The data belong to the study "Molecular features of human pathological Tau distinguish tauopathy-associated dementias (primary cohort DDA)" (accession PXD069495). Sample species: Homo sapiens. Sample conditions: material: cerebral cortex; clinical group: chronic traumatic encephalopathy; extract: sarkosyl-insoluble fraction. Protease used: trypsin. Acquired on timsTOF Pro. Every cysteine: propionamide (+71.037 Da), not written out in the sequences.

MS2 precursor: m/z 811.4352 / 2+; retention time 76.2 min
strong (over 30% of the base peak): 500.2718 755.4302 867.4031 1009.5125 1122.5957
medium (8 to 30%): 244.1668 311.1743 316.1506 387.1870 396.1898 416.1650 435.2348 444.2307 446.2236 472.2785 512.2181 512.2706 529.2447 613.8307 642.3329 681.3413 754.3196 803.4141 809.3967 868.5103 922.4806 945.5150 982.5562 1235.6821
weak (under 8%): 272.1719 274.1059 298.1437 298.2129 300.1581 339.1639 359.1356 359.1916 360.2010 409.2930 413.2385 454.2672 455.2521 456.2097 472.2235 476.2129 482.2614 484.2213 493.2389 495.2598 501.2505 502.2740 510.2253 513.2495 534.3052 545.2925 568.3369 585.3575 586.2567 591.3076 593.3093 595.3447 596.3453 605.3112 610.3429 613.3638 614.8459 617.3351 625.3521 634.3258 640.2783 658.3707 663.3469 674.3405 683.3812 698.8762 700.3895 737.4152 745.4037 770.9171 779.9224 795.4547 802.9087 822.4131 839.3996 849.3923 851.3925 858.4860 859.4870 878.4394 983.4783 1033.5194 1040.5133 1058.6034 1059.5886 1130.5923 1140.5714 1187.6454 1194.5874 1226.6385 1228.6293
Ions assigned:
- 272.1719: y2 +PR
- 435.2348: y3 +Y
- 534.3052: y4 +V
- 681.3413: y5 +M[+15.9949]
- 809.3967: y6 +Q
- 922.4806: y7 +L
- 1009.5125: y8 +S
- 1122.5957: y9 +I
- 1235.6821: y10 +L
- 316.1506: b3 +LSD
- 387.1870: b4 +A
- 500.2718: b5 +L
- 700.3895: b7 +IS
- 1187.6454: b11
- 745.4037: y6-64
- 858.4860: y7-64
- 945.5150: y8-64
- 1058.6034: y9-64
- 298.1437: b3-18
- 482.2614: b5-18
- 595.3447: b6-18
- 795.4547: b8-18
- 359.1916: a4
- 472.2785: a5
- 274.1059: internal SDA
- 298.2129: internal ALI
- 300.1581: internal DAL
- 413.2385: internal DALI
Leading candidate: LSDALISLQM[+15.9949]VYPR [secure]
Error: +0.8 ppm | Cleavages seen: 10 of 13 | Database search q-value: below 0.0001 | Measured neutral mass: 1620.856 Da | Cleavage: one end was not made by the enzyme | Order not shown by the fragments: L1-D3, P13-R14